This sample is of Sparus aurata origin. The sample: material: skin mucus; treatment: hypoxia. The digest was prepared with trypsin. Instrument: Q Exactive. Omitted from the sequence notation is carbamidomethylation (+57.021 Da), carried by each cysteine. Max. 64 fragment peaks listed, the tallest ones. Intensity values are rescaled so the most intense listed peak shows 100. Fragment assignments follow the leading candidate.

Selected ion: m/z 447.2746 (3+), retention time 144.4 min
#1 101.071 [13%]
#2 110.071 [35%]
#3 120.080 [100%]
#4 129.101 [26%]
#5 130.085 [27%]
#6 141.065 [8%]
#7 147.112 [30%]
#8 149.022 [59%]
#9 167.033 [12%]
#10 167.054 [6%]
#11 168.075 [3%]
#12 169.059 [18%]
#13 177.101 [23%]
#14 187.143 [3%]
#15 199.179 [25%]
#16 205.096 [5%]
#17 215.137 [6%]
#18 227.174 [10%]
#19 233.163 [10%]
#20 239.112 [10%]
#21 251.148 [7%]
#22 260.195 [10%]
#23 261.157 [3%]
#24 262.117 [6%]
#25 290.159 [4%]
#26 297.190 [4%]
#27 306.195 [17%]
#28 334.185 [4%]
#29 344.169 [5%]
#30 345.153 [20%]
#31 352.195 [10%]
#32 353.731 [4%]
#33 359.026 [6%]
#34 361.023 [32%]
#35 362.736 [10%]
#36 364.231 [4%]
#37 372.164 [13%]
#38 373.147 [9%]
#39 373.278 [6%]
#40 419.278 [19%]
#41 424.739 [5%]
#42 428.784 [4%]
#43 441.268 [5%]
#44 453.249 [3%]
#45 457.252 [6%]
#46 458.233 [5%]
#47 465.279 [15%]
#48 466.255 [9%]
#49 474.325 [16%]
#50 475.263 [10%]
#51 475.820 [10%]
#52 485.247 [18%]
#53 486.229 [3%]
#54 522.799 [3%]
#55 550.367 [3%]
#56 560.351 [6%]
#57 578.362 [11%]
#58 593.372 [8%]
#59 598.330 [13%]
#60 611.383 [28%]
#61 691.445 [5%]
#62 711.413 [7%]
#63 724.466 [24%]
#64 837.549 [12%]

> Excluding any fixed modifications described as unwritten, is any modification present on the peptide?
No, there is none to report.

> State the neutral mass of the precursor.
1338.802 Da. Working: subtract the proton mass 1.00728 from the m/z, then multiply by 3.

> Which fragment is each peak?
101.071 a1, 110.071 H immonium, 120.080 F immonium, 129.101 y1-H2O, 130.085 y1-NH3, 147.112 y1, 168.075 b2-H2O, 169.059 b2-NH3, 177.101 GF-CO internal, 187.143 y3++, 199.179 IL-CO internal, 205.096 GF internal, 215.137 TL internal, 227.174 IL internal, 233.163 FI-CO internal, 239.112 HT internal, 251.148 LH internal, 260.195 y2, 261.157 FI internal, 262.117 GGF internal, 297.190 y5-H2O++, 306.195 y5++, 334.185 LHT-H2O internal, 352.195 LHT internal, 353.731 y6-H2O++, 362.736 y6++, 364.231 LLH internal, 372.164 b4-H2O, 373.147 b4-NH3, 373.278 y3, 419.278 y7++, 424.739 b8-H2O++, 441.268 precursor-H2O+++, 465.279 LLHT internal, 474.325 y4, 475.263 b9-H2O++, 475.820 y8++, 485.247 b5-H2O, 486.229 b5-NH3, 593.372 y5-H2O, 598.330 b6-H2O, 611.383 y5, 711.413 b7-H2O, 724.466 y6, 837.549 y7

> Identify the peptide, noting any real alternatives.
  QGGFILLHTLLK, 99%

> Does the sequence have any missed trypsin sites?
Count: 0.

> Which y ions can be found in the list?
y1, y2, y3, y4, y5, y6, y7 and y8.

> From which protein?
Fatty acid synthase (FASN, A0A671VFH0), residues 1349 to 1360.